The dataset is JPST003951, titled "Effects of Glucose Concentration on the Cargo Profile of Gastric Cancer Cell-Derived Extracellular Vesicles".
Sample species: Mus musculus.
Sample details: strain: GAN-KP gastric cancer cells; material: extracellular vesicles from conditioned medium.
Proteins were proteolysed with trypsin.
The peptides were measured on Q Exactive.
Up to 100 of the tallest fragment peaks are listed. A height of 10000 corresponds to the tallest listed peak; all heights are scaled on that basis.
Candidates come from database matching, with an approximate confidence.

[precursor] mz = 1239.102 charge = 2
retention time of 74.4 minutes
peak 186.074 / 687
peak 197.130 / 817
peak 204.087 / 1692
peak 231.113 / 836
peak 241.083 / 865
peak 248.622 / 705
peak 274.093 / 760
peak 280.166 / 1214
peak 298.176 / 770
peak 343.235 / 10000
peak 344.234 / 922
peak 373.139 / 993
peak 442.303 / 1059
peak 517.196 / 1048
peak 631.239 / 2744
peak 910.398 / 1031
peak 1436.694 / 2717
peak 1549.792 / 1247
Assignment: [Gln->pyro-Glu]-QFEENPSIISDLTGTSM[Oxidation]WVPVK
Match confidence: probable, 90%
Also possible: none close
Formula: C111H169N25O37S
Monoisotopic mass: 2476.1832 Da
Intensity explained: 81%
Backbone bonds with an ion: 6 of 21
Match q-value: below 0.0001
Labelled peaks: [(197.130, "int(VP)"), (231.113, "a2"), (280.166, "int(PSI-H2O)"), (298.176, "int(PSI)"), (343.235, "y3"), (373.139, "int(EEN)"), (442.303, "y4"), (517.196, "b4"), (631.239, "b5"), (910.398, "b8-H2O"), (1436.694, "y13"), (1549.792, "y14")]